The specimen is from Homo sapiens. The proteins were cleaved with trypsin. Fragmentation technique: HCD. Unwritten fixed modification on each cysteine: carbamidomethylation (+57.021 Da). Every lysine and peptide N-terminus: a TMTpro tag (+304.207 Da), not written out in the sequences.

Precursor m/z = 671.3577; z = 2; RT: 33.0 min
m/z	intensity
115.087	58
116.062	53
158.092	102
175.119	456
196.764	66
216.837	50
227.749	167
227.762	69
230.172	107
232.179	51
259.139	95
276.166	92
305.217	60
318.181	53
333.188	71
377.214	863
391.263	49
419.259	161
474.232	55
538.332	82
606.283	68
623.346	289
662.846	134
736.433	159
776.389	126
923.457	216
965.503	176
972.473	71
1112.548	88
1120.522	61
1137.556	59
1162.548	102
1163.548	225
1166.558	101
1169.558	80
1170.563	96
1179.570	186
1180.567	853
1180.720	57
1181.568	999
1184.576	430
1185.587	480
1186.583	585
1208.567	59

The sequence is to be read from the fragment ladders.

The precursor's neutral mass is 1340.701 Da, given m/z 671.3577 and charge 2+.

y ladder, read from the C-terminal end, beginning with water plus a proton (19.018):
y1 175.119: +156.101 = R
y2 276.166: +101.047 = T
y3 377.214: +101.048 = T
y? 606.283: +229.069 = a mass that would fit D + N
y? 776.389: +170.106 = a mass that would fit A + V, or G + L/I
y? 923.457: +147.068 = F
Intact peptide (MH+) less the final y ion: 418.25 = N with the terminal +304.21

b series, read from the N-terminus, beginning at a proton (1.007):
b1 419.259: +418.252 = N with the terminal +304.21
b3 623.346: +204.087 = a mass that would fit F + G
b4 736.433: +113.087 = L/I
b? 965.503: +229.070 = a mass that would fit D + N
From the last b ion to the whole peptide (MH+, less water): 358.19 = a gap that this step does not resolve

Given the precursor mass, the b ion at 623.346 and the y ion at 776.389 break bonds that are 57.02 apart: G

Putting the steps together: NFGL<gap 229.070>TTR. This is not a full sequence. Mass does not tell L from I, so L stands for either.

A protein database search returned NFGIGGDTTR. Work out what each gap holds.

GGD weighs 229.070, for the gap of 229.070.
Its calculated mass is 1340.701 Da, and the precursor gives 1340.701.

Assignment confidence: secure, 99%
Assigned peaks: y(1) at 175.119; y(2) at 276.166; y(3) at 377.214; y(6) at 606.283; y(8) at 776.389; y(9) at 923.457; b(1) at 419.259; b(3) at 623.346; b(4) at 736.433; b(7) at 965.503; y(1)-NH3 at 158.092; y(2)-NH3 at 259.139; y(4)-H2O at 474.232; a(1) at 391.263; a(2) at 538.332; precursor-NH3²⁺ at 662.846; int FGI at 318.181